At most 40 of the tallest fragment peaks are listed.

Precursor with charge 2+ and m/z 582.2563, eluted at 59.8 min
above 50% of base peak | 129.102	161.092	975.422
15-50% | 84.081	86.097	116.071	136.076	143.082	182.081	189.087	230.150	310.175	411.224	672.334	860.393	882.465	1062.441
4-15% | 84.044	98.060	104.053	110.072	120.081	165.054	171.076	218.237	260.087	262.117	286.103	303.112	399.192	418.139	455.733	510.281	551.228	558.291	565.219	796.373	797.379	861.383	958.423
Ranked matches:
#1 TSDGMNFTKY: 0.99
Calculated mass: 1162.4965 Da; Explained intensity: 59%; From protein: Protein prune homolog 2 (PRUNE2, Q8WUY3); Species: Homo sapiens; Neutral mass: 1162.498 Da
Fragment annotation: 84.081 = immonium K-NH3, 104.053 = immonium M, 120.081 = immonium F, 136.076 = immonium Y, 161.092 = a2, 171.076 = b2-H2O, 182.081 = y1, 189.087 = b2, 230.150 = internal TK, 260.087 = internal SDG, 262.117 = internal NF, 286.103 = b3-H2O, 303.112 = internal GMN, 310.175 = y2, 411.224 = y3, 418.139 = internal DGMN, 558.291 = y4, 672.334 = y5, 860.393 = y7, 975.422 = y8

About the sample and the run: In terms of species, the sample is from Homo sapiens. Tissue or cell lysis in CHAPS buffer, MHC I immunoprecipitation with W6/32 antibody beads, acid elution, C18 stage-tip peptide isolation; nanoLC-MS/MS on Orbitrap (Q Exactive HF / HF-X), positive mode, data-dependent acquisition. Sample conditions: extract: MHC class I immunoprecipitated peptides. The peptides were analyzed without enzymatic digestion.